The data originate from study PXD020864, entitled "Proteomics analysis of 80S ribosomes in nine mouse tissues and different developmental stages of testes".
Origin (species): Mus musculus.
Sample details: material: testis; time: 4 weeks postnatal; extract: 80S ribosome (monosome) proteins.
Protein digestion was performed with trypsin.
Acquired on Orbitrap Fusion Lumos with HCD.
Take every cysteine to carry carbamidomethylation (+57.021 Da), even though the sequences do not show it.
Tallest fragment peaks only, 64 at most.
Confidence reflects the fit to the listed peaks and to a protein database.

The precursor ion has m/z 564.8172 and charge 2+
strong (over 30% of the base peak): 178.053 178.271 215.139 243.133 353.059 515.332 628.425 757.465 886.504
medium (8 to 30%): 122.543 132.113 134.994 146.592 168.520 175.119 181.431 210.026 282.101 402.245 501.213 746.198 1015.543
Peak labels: y1 +R (175.119), y3 +NL (402.245), y4 +L (515.332), y5 +I (628.425), y6 +E (757.465), y7 +E (886.504), y8 +E (1015.543), b2 +LE (243.133), b4 +EE (501.213), a2 (215.139)
Sequence: LEEEILNLR
ID confidence: confident, 99%
Molecular formula: C49H85N13O17
Monoisotopic mass: 1127.6186 Da
Error: +1.1 ppm
Matched intensity: 61%
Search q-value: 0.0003
Source protein: Tumor protein D52-like 3 (Trpd52l3, Q9CQ14)
Taxon: Mus musculus
Precursor neutral mass: 1127.620 Da